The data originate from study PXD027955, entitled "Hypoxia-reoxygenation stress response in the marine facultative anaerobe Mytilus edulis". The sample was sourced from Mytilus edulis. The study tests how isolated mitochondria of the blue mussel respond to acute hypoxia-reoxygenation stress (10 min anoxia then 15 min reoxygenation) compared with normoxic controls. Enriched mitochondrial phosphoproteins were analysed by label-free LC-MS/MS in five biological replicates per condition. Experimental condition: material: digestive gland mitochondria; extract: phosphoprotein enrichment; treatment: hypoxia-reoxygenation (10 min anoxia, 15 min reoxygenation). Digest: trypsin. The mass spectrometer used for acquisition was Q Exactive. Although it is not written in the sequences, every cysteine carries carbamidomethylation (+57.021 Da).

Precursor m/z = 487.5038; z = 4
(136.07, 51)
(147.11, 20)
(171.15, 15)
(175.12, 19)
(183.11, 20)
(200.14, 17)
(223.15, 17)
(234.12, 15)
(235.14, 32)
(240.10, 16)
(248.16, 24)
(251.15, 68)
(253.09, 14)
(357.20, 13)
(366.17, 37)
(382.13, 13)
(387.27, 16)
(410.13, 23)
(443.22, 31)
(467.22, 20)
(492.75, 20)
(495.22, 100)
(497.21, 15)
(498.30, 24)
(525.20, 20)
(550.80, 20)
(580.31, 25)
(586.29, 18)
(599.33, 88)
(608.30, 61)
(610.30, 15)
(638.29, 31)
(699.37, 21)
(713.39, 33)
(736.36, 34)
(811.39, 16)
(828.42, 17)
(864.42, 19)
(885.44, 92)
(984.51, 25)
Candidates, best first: {"LHDEIQQVVGDSQHLTK": "99%"}
Precursor error: +0.2 ppm | Share of listed intensity explained: 62% | Measured neutral mass: 1945.986 Da | Order not fixed by the main ion series: L1-H2, S12-Q13, H14-L15
Peak assignments:
(136.07, 51) unknown
(147.11, 20) y1
(171.15, 15) unknown
(175.12, 19) unknown
(183.11, 20) unknown
(200.14, 17) unknown
(223.15, 17) a2
(234.12, 15) unknown
(235.14, 32) unknown
(240.10, 16) unknown
(248.16, 24) y2
(251.15, 68) b2
(253.09, 14) int HD
(357.20, 13) y6++
(366.17, 37) b3
(382.13, 13) int HDE
(387.27, 16) unknown
(410.13, 23) unknown
(443.22, 31) y8++
(467.22, 20) a4
(492.75, 20) y9++
(495.22, 100) b4
(497.21, 15) unknown
(498.30, 24) y4
(525.20, 20) unknown
(550.80, 20) unknown
(580.31, 25) a5
(586.29, 18) unknown
(599.33, 88) unknown
(608.30, 61) b5
(610.30, 15) unknown
(638.29, 31) unknown
(699.37, 21) unknown
(713.39, 33) y6
(736.36, 34) b6
(811.39, 16) y7-NH3
(828.42, 17) y7
(864.42, 19) b7
(885.44, 92) y8
(984.51, 25) y9